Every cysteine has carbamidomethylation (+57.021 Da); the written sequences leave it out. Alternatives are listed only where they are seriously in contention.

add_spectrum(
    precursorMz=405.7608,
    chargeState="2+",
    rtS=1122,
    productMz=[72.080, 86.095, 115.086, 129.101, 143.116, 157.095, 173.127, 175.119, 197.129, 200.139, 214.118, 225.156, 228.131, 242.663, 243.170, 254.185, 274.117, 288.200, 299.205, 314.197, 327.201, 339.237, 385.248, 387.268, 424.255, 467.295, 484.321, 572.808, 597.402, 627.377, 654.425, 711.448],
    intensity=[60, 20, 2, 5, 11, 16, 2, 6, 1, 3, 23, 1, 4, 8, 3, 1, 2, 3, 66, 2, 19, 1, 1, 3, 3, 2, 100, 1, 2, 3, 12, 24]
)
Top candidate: VGGIPVLR
Assignment confidence: near certain, 99%
Alternatives: none
Formula: C37H67N11O9 | Theoretical neutral mass: 809.5123 Da | Error: -6.5 ppm | Intensity explained: 92% | Backbone bonds with an ion: 7 of 7 | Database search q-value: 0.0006 | Taxon: Equus caballus | Order not fixed by the main ion series: none
Assignments: 72.080 imm(V) | 86.095 imm(L/I) | 129.101 a(2) | 157.095 b(2) | 175.119 y(1) | 197.129 internal-PV | 214.118 b(3) | 228.131 internal-GGI | 242.663 y(4)²⁺ | 288.200 y(2) | 299.205 y(5)²⁺ | 327.201 b(4) | 387.268 y(3) | 424.255 b(5) | 467.295 y(4)-NH3 | 484.321 y(4) | 597.402 y(5) | 654.425 y(6) | 711.448 y(7)

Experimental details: Organism of origin: Equus caballus. Conditions of this sample: material: spermatozoa; method: reversed-phase UHPLC, positive ESI, Q-TOF, auto MS/MS, label-free. Proteins were cut into peptides with trypsin. Precursors were fragmented using CID.